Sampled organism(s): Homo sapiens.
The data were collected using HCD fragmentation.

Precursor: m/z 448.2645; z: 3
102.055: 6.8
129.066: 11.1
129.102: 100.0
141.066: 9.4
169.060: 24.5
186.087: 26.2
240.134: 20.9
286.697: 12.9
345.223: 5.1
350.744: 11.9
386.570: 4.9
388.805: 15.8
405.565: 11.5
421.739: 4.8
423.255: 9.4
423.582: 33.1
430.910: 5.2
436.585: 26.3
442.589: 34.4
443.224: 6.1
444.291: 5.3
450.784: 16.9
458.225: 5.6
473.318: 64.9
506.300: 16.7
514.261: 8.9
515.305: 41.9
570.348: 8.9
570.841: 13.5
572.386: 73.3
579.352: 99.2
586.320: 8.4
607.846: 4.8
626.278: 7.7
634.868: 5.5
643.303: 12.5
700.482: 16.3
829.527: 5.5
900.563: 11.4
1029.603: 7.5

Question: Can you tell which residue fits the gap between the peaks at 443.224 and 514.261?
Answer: The interval measures 71.037 and matches alanine (A), residue mass 71.037.

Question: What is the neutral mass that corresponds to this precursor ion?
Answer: 1341.772 Da, the result of (m/z minus 1.00728) times 3.

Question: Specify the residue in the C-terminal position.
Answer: That is lysine (K).

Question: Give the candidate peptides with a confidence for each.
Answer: GQKEAEKVARVK
Confidence: 0.99

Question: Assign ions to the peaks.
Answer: y4 = 473.318 | y5 = 572.386 | y5 2+ = 286.697 | y6 = 700.482 | y6 2+ = 350.744 | y7 = 829.527 | y8 = 900.563 | y8 2+ = 450.784 | y9 = 1029.603 | y9 2+ = 515.305 | y10 2+ = 579.352 | y10 3+ = 386.570 | b2 = 186.087 | b4 = 443.224 | b5 = 514.261 | b6 = 643.303 | y1-H2O = 129.102 | y9-H2O 2+ = 506.300 | y10-H2O 2+ = 570.348 | y10-NH3 2+ = 570.841 | y11-NH3 2+ = 634.868 | b2-NH3 = 169.060 | b6-NH3 = 626.278 | parent-NH3 3+ = 442.589 | internal KEAE = 458.225 | imm. E = 102.055